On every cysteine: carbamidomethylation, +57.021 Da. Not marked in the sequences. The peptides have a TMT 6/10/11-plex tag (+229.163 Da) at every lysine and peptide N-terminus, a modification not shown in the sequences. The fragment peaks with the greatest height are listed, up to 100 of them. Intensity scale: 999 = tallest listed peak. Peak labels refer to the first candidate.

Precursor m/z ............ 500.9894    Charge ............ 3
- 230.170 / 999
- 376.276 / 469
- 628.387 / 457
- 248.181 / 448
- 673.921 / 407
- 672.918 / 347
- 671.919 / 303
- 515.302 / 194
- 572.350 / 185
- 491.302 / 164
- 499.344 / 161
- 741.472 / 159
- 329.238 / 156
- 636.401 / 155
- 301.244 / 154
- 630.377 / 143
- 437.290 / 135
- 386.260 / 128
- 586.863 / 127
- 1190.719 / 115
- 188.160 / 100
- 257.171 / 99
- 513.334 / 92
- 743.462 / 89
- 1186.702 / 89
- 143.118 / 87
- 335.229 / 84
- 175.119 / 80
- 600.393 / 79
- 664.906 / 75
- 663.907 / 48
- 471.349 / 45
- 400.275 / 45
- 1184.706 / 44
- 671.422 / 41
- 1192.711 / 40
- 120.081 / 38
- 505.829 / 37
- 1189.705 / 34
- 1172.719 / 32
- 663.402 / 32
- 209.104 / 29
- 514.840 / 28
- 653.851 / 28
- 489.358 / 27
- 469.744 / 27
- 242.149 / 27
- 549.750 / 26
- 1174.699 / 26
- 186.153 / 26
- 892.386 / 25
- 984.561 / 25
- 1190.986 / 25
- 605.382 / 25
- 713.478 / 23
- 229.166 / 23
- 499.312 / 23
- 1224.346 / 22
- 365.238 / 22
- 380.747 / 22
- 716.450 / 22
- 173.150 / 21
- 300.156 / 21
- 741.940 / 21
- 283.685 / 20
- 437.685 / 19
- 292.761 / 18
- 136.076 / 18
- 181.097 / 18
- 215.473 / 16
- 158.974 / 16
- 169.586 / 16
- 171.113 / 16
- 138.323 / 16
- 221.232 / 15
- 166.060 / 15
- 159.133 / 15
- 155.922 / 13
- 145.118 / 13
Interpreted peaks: 376.276 y1 +K, 491.302 y2 +D, 380.747 y4++ +LR, 437.290 y5++ +L, 1172.719 y8 +GLE, 586.863 y8++, 329.238 b1 +V, 386.260 b2 +G, 499.344 b3 +L, 628.387 b4 +E, 741.472 b5 +L, 505.829 b7++ +LR, 630.377 y3-NH3, 743.462 y4-NH3, 301.244 a1, 471.349 a3, 600.393 a4, 713.478 a5, 300.156 int GLE, 230.170 intact tag
Best candidate: VGLELLRDK
Match probability: 0.99
Other candidates: none in contention
Modifications: only the fixed ones
Calculated mass: 1499.9441 Da
Matched intensity: 48%
Backbone bonds with an ion: 7 of 8
Organism: Homo sapiens
Residues whose order the peaks leave open: L6-R7

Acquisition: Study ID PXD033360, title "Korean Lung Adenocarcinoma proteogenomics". The sample material stems from Homo sapiens. Recorded for this sample: material: lung tissue; clinical group: never-smoker lung adenocarcinoma without EGFR or ALK alteration; extract: tryptic peptides, high-pH reversed-phase fraction, global proteome; fraction: 19. enzyme=trypsin. The peptide ions were fragmented by HCD; the mass spectrometer was Q Exactive.